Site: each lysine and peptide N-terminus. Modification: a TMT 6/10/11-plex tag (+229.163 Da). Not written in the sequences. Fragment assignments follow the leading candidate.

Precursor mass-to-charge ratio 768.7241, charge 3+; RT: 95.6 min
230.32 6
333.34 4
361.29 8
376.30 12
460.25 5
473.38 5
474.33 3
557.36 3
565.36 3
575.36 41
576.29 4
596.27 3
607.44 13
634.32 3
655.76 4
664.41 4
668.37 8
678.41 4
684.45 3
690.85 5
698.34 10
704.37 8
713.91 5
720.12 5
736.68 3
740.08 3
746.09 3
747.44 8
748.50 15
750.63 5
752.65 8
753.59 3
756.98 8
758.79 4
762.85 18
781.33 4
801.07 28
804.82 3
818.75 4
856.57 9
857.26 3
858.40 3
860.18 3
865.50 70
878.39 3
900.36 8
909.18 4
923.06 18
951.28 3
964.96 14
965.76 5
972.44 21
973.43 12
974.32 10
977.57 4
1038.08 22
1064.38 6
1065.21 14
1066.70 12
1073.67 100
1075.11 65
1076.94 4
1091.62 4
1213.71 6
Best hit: none found

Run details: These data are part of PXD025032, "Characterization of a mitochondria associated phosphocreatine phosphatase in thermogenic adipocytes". Organism: Mus musculus. The protease here was trypsin. Measured on Orbitrap Fusion Lumos (CID). MS2 resolution: low (0.5 m/z tolerance).